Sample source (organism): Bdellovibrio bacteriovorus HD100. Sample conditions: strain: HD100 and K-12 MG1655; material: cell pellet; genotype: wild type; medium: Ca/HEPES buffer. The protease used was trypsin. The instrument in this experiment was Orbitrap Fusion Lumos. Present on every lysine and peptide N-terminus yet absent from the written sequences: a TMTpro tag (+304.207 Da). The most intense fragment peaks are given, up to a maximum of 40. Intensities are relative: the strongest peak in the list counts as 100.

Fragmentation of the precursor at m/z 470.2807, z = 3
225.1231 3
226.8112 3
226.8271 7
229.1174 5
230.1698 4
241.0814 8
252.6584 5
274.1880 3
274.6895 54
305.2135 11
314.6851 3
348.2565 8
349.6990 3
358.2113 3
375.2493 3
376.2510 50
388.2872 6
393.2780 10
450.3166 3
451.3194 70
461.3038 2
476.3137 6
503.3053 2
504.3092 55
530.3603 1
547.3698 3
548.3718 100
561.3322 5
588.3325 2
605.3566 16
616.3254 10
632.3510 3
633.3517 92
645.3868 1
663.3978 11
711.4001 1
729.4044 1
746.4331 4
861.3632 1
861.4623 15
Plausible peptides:
1. AQELDPK (confidence 99%)
Modifications: only the fixed ones; Molecular formula: C50[13C]14H107N11[15N]4O19; Intensity explained: 86%; Bonds covered: 6 of 6; Protein match: Uncharacterized protein (pilF, Q6MGU2); Residues: 53-59
Matched peaks:
225.1231 3 none
226.8112 3 none
226.8271 7 none
229.1174 5 LD internal
230.1698 4 none
241.0814 8 none
252.6584 5 none
274.1880 3 none
274.6895 54 y2^2
305.2135 11 cleaved tag
314.6851 3 none
348.2565 8 a1
349.6990 3 none
358.2113 3 none
375.2493 3 none
376.2510 50 b1
388.2872 6 none
393.2780 10 none
450.3166 3 none
451.3194 70 y1
461.3038 2 none
476.3137 6 a2
503.3053 2 none
504.3092 55 b2
530.3603 1 y2-H2O
547.3698 3 none
548.3718 100 y2
561.3322 5 none
588.3325 2 none
605.3566 16 a3
616.3254 10 b3-NH3
632.3510 3 none
633.3517 92 b3
645.3868 1 y3-H2O
663.3978 11 y3
711.4001 1 none
729.4044 1 b4-NH3
746.4331 4 b4
861.3632 1 none
861.4623 15 b5